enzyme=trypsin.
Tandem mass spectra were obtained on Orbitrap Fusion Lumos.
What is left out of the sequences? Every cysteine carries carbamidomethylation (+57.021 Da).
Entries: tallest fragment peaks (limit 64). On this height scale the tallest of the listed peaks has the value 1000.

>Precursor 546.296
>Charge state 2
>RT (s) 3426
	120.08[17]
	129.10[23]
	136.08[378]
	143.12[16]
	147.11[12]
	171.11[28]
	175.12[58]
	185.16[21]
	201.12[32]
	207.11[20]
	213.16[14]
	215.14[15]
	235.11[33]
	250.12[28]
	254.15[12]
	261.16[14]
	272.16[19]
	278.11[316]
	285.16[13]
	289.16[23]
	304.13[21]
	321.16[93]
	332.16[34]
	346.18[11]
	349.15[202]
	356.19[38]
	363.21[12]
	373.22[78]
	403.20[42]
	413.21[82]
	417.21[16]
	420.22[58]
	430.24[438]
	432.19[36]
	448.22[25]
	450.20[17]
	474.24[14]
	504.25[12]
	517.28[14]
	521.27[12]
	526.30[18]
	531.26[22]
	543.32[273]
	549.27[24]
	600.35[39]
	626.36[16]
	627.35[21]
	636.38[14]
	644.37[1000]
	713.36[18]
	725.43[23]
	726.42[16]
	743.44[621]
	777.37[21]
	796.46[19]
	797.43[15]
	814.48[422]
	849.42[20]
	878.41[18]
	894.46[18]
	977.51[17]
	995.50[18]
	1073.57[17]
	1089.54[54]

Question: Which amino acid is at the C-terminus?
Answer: R (arginine).

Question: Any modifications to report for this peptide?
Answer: No modifications to list.

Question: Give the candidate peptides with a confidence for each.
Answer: GGYAVTLGPTR (confidence 99%)

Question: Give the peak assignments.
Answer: 136.08 Y immonium, 143.12 int(AV-CO), 171.11 int(AV), 175.12 y1, 201.12 int(VT), 207.11 int(YA-CO), 215.14 int(TL), 235.11 int(YA), 250.12 a3, 272.16 y5 2+, 278.11 b3, 321.16 a4, 349.15 b4, 356.19 y3-NH3, 373.22 y3, 413.21 y4-NH3, 420.22 a5, 430.24 y4, 448.22 b5, 521.27 a6, 526.30 y5-NH3, 531.26 b6-H2O, 543.32 y5, 549.27 b6, 626.36 y6-H2O, 627.35 y6-NH3, 644.37 y6, 725.43 y7-H2O, 726.42 y7-NH3, 743.44 y7, 796.46 y8-H2O, 814.48 y8

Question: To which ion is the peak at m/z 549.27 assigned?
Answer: m/z 549.27 is assigned as b6, that is, the first 6 residues (GGYAVT), charge 1+.

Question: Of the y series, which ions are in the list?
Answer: y1, y3, y4, y5, y6, y7 and y8.

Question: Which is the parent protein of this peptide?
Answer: PLAT domain-containing protein (g.26297, A0A1B6GYP9, Cuerna arida), residues 1405 to 1415.